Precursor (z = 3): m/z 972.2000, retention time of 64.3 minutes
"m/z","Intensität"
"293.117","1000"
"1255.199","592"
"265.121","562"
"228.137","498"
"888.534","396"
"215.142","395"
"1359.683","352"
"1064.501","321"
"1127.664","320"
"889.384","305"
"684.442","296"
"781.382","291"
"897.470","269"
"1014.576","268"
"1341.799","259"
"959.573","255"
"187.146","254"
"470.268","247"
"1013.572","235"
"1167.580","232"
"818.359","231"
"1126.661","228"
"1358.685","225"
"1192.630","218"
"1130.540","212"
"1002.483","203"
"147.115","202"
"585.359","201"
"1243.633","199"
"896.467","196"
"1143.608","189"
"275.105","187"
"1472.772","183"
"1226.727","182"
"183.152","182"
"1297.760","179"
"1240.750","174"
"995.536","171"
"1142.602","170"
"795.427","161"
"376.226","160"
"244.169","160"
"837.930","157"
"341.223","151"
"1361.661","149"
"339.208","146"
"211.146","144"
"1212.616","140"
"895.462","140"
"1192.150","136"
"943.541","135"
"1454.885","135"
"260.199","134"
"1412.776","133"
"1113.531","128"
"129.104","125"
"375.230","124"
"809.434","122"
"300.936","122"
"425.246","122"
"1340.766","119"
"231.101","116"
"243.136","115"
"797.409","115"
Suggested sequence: EYIPSVEAGLKDSLN[+0.9840]AGPLAGFPLVDLK [probable, 85%] or other [unlikely, 15%]
PTMs: deamidation on N15
Chemical formula: C134H212N30O42
Theoretical neutral mass: 2913.5375 Da
Matched intensity: 36%
Bond coverage: 13 of 27
Neutral mass: 2913.578 Da
Order not fixed by the main ion series: E1-Y2, P4-A8, G9-L14, P18-L19, G21-F22, P23-V25
Fragment ions: 129.104 -> y1-H2O+ | 147.115 -> y1+ | 260.199 -> y2+ | 265.121 -> a2+ | 275.105 -> b2-H2O+ | 293.117 -> b2+ | 339.208 -> internal AGPL | 375.230 -> y3+ | 425.246 -> internal PLVD | 585.359 -> y11++ | 684.442 -> y6+ | 888.534 -> y8+ | 959.573 -> y9+ | 1013.572 -> y20++ | 1212.616 -> b24-NH3++ | 1226.727 -> y12+ | 1255.199 -> y25++ | 1297.760 -> y13+ | 1412.776 -> y14+

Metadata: The sample: material: bacterial cells; medium: meat simulation medium; time: exponential growth phase. The proteins underwent trypsin digestion. How were the spectra acquired? On Q Exactive HF-X, using HCD.